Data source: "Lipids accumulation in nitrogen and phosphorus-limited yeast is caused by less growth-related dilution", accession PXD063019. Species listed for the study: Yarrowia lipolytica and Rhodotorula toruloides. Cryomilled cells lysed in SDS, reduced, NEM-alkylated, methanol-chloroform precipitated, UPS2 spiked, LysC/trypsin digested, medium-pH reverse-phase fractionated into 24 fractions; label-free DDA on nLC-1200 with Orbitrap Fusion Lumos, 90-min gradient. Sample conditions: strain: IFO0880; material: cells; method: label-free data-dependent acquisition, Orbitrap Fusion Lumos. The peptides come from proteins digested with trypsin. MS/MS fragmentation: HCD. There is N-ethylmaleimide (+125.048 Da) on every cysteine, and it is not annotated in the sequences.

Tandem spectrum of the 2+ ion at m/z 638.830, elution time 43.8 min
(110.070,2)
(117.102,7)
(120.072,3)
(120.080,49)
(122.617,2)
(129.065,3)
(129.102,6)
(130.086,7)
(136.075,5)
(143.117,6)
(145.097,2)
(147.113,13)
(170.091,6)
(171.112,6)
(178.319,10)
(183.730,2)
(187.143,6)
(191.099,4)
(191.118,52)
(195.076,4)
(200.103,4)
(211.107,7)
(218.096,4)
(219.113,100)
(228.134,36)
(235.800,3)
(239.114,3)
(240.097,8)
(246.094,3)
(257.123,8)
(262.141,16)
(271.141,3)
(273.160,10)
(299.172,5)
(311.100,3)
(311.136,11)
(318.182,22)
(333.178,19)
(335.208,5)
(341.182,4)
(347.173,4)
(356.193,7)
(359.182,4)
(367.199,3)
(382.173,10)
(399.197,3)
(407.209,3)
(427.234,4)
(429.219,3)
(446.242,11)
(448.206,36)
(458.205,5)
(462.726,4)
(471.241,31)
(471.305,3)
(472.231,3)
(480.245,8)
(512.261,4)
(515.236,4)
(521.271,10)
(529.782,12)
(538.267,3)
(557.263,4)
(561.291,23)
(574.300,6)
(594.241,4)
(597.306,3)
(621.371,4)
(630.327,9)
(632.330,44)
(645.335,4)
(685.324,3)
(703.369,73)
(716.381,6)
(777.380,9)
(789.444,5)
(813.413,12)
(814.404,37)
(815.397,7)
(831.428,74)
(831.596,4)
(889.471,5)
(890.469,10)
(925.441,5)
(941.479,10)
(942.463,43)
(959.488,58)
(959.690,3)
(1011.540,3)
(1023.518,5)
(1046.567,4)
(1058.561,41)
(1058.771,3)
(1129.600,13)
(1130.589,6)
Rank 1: FAVQQAAIDADK, very strong, 99%
Monoisotopic mass: 1275.6459 Da
Protein: Nuclear segregation protein Bfr1 (FGENESH: predicted gene_11.119, A0A0K3CM39)
Position in protein: 200-211
Species: Rhodotorula toruloides
Stretches of unproven order: none
What each peak is: imm(F) at 120.080, y1-H2O at 129.102, y1-NH3 at 130.086, internal-AV-CO at 143.117, y1 at 147.113, internal-AV at 171.112, a2 at 191.118, internal-QA at 200.103, b2 at 219.113, internal-VQ at 228.134, internal-QQ at 257.123, y2 at 262.141, internal-QAA at 271.141, internal-AVQ at 299.172, b3 at 318.182, y3 at 333.178, internal-VQQ at 356.193, y8-H2O 2+ at 407.209, internal-AVQQ at 427.234, b4-NH3 at 429.219, b4 at 446.242, y4 at 448.206, y9-H2O 2+ at 471.241, y9 2+ at 480.245, y10-NH3 2+ at 521.271, y10 2+ at 529.782, b5-NH3 at 557.263, y5 at 561.291, b5 at 574.300, p-NH3 2+ at 630.327, y6 at 632.330, b6 at 645.335, y7 at 703.369, b7 at 716.381, y8-H2O at 813.413, y8-NH3 at 814.404, y8 at 831.428, y9-H2O at 941.479, y9-NH3 at 942.463, y9 at 959.488, y10 at 1058.561, y11 at 1129.600